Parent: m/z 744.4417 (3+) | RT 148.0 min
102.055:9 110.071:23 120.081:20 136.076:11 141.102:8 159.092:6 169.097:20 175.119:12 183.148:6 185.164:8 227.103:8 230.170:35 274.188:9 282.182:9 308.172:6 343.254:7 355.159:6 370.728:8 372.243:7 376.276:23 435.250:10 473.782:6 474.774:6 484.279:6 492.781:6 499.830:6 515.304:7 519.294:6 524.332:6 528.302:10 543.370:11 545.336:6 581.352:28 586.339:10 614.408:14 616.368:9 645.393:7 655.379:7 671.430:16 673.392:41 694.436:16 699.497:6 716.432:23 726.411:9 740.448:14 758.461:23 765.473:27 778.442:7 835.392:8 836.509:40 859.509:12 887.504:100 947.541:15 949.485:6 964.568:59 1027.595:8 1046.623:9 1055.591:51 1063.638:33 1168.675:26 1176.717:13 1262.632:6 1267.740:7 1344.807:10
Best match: (+229.16)-ISLAGSEPALVQAALGHLVR 99%
Modifications: a TMT 6/10/11-plex tag on the N-terminus
Matched intensity: 68%
Organism: Felis catus
Precursor neutral mass: 2230.303 Da
Annotation:
m/z 175.119: y1
m/z 274.188: y2
m/z 524.332: y4
m/z 581.352: y5
m/z 694.436: y6
m/z 765.473: y7
m/z 836.509: y8
m/z 964.568: y9
m/z 1063.638: y10
m/z 1176.717: y11
m/z 1344.807: y13
m/z 343.254: b1
m/z 543.370: b3
m/z 614.408: b4
m/z 671.430: b5
m/z 758.461: b6
m/z 887.504: b7
m/z 1055.591: b9
m/z 1168.675: b10
m/z 1267.740: b11
m/z 947.541: y9-NH3
m/z 740.448: b6-H2O
m/z 859.509: a7
m/z 1027.595: a9
m/z 141.102: int PA-CO
m/z 169.097: int PA
m/z 227.103: int EP
m/z 282.182: int PAL
m/z 308.172: int LGH
m/z 102.055: E immonium
m/z 110.071: H immonium
m/z 230.170: cleaved tag

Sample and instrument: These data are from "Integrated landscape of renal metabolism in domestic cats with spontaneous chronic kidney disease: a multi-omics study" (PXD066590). organism=Felis catus. Sample conditions: material: kidney medulla. Proteins were proteolysed with trypsin. The spectra were recorded on Orbitrap Fusion Lumos.